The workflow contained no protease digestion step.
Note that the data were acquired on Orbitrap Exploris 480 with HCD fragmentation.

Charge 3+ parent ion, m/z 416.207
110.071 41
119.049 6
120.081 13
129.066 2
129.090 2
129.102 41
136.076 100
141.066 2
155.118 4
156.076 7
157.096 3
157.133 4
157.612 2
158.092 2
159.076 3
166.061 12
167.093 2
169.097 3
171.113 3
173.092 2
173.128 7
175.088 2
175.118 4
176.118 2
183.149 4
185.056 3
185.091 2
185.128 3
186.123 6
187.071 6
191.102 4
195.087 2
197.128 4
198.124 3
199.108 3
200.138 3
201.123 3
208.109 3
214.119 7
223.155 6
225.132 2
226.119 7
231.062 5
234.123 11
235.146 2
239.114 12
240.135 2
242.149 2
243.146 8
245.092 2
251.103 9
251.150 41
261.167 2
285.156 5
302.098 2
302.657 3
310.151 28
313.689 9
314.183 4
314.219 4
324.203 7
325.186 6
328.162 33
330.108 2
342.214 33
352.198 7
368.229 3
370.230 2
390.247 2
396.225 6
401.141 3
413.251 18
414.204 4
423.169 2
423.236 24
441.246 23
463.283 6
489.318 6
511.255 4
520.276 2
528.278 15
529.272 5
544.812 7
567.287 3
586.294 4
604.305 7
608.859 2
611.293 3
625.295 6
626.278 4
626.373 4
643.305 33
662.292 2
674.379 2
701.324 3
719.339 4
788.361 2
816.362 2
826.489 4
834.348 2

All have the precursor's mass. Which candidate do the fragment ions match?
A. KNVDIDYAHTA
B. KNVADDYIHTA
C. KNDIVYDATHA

The answer is B. Compare the matched b and y ions: 4 for A, 11 for B and 2 for C.

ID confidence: very strong
Matched peaks: 136.076 -> Y immonium; 110.071 -> H immonium; 251.150 -> int. IH; 328.162 -> y3+; 643.305 -> b6+; 342.214 -> b3+; 310.151 -> y3-H2O+; 423.236 -> y4-H2O+; 441.246 -> y4+; 413.251 -> b4+; 528.278 -> b5+; 239.114 -> int. HT; 243.146 -> b2+; 226.119 -> b2-NH3+; 352.198 -> int. IHT; 604.305 -> y5+; 214.119 -> int. NV; 324.203 -> b3-H2O+; 187.071 -> int. AD; 186.123 -> int. NV-CO; 223.155 -> int. IH-CO; 625.295 -> b6-H2O+; 325.186 -> b3-NH3+; 396.225 -> b4-NH3+; 231.062 -> int. DD; 285.156 -> int. NVA; 191.102 -> y2+; 626.278 -> b6-NH3+; 719.339 -> y6+; 511.255 -> b5-NH3+; 586.294 -> y5-H2O+; 314.219 -> a3+; 701.324 -> y6-H2O+; 159.076 -> int. AD-CO; 198.124 -> b4-H2O++; 171.113 -> int. VA; 302.657 -> y5++; 302.098 -> int. ADD; 173.092 -> y2-H2O+; 788.361 -> b7-H2O+; 225.132 -> b2-H2O+
Likely interfering peptide: NFNAKYVSLHVRKS (4+, m/z 416.48): 390.247 -> y3+; 489.318 -> y4+; 626.373 -> y5+; 826.489 -> y7+